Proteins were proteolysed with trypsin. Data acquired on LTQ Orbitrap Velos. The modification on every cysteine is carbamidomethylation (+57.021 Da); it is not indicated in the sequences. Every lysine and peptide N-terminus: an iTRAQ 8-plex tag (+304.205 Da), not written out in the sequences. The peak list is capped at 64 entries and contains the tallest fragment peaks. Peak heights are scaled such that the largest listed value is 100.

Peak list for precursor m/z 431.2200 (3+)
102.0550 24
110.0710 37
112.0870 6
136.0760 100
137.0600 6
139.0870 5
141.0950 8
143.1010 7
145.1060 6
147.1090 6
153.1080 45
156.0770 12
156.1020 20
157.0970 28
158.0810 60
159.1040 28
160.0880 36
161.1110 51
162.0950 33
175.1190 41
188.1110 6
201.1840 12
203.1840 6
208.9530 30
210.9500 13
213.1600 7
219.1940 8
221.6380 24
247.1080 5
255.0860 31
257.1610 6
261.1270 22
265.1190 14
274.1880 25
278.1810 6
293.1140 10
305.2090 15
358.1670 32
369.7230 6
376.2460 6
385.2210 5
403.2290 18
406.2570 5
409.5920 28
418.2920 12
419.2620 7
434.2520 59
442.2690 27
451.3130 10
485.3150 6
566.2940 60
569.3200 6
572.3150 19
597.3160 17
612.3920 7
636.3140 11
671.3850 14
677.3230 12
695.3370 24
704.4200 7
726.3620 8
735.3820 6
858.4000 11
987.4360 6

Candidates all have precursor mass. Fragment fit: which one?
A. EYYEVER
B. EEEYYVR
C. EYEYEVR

Choice C, EYEYEVR.

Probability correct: 0.99
Fragment assignments:
102.06	E immonium
112.09	R-NH3 immonium
136.08	Y immonium
175.12	y1
257.16	y2-NH3
274.19	y2
385.22	y3-H2O
403.23	y3
406.26	a1
434.25	b1
566.29	y4
569.32	a2
597.32	b2
677.32	y5-H2O
695.34	y5
726.36	b3
858.40	y6